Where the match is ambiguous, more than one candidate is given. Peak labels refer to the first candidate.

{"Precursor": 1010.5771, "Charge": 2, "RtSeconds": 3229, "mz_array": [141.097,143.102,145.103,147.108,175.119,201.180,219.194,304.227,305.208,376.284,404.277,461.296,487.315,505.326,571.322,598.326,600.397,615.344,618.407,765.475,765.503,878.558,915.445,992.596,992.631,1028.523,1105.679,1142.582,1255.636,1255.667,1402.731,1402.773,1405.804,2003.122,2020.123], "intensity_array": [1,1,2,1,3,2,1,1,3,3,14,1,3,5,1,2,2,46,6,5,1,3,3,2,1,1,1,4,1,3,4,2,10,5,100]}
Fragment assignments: y1 (175.119), y5 (615.344), y8 (915.445), y9 (1028.523), y10 (1142.582), y11 (1255.667), y12 (1402.731), b1 (404.277), b2 (505.326), b3 (618.407), b4 (765.475), b5 (878.558), b6 (992.596), b7 (1105.679), b10 (1405.804), y5-NH3 (598.326), b2-H2O (487.315), b3-H2O (600.397), a1 (376.284), precursor (2020.123), whole tag (305.208)
Shortlist:
  (+304.21)-VTLFLNLANDPTIER (confidence 99%)
PTMs: an iTRAQ 8-plex tag on the N-terminus
Calculated mass: 2019.1307 Da
Precursor mass error: +4.4 ppm
Backbone bonds with an ion: 9 of 14
Order not shown by the fragments: A8-D10, P11-E14

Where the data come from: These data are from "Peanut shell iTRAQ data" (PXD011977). Material from Arachis hypogaea was analysed. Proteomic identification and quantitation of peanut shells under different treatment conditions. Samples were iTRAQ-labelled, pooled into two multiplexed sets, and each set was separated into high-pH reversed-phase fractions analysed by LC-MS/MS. Experimental condition: run type: fraction series; material: shell; extract: high-pH reversed-phase peptide fraction; itraq channels: mixed treatment conditions. Proteolytic enzyme: trypsin. The mass spectrometer used for acquisition was TripleTOF 5600.